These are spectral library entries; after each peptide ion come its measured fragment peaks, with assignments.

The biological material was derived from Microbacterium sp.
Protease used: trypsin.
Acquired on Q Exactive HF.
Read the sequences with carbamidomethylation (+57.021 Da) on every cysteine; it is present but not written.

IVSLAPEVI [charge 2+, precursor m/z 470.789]
86.097  100 "immonium L/I"
132.102  97 "y(1)"
72.081  97 "immonium V"
227.102  50 "internal PE"
185.165  36 "a(2)"
231.171  21 "y(2)"
326.172  17 "internal PEV"
70.066  16 "immonium P"
282.180  15 "b(3)-H2O"
300.191  13 "b(3)"
484.314  13 "b(5)"
86.078  13
212.474  12
Conf.: 99%

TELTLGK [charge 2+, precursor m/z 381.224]
86.097  100 "immonium L/I"
203.102  98 "a(2)"
231.098  60 "b(2)"
204.134  54 "y(2)"
74.060  49 "a(1)"
531.352  25 "y(5)"
212.781  22
72.081  21
317.217  17 "y(3)"
159.076  16
168.064  16
185.163  15
143.117  15
Conf.: 98%

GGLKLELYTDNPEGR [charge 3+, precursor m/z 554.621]
136.076  100 "immonium Y"
572.278  40 "y(5)"
458.236  39 "y(4)"
232.140  35 "y(2)"
129.103  23
687.306  17 "y(6)"
711.443  16 "b(7)"
213.205  14
598.352  14 "b(6)"
788.347  14 "y(7)"
174.184  10
302.604  9
Conf.: 99%

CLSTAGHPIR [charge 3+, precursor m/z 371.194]
246.127  100 "a(2)"
385.255  82 "y(3)"
355.070  63
110.071  53 "immonium H"
285.010  52
650.373  34 "y(6)"
133.043  33 "a(1)"
91.058  31
229.100  27
175.119  27 "y(1)"
579.334  25 "y(5)"
171.076  17 "internal ST-H2O"
161.092  16 "internal ST-CO"
116.071  14
86.097  14 "immonium L/I"
161.038  14
155.118  13
143.082  10
201.106  9
189.087  8 "internal ST"
419.731  5 "y(8)++"
303.021  5
195.088  5 "internal GH"
167.093  5 "internal GH-CO"
147.065  5
522.315  4 "y(4)"
268.978  4
193.133  4 "y(3)++"
212.622  4
368.229  4 "y(3)-NH3"
266.125  4 "internal AGH"
116.017  4
454.205  4
242.113  4
228.117  4
426.210  4
144.012  3
261.662  3 "y(4)++"
325.690  3 "y(6)++"
373.079  3
751.426  3 "y(7)"
84.511  3
98.061  3
Conf.: 99%

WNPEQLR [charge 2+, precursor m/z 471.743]
642.358  100 "y(5)"
159.092  58 "immonium W"
86.097  48 "immonium L/I"
72.081  25
214.097  20
130.065  20
545.306  17 "y(4)"
159.113  17
175.118  16 "y(1)"
284.102  14 "b(2)-NH3"
141.517  13
70.066  13 "immonium P"
129.102  13
Conf.: 98%

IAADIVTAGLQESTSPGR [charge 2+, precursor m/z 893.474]
1203.600  100 "y(12)"
1031.509  79 "y(10)"
1302.674  65 "y(13)"
371.191  52 "b(4)"
1102.547  51 "y(11)"
329.193  23 "y(3)"
185.129  20 "b(2)"
258.109  19 "internal QE"
861.409  10 "y(8)"
470.262  9
484.280  9 "b(5)"
416.227  9 "y(4)"
733.351  8 "y(7)"
456.285  8 "a(5)"
343.199  8 "a(4)"
571.311  8
1530.776  7 "y(15)"
974.486  7 "y(9)"
1415.725  7 "y(14)"
583.345  6 "b(6)"
604.298  6 "y(6)"
619.612  5
Conf.: 99%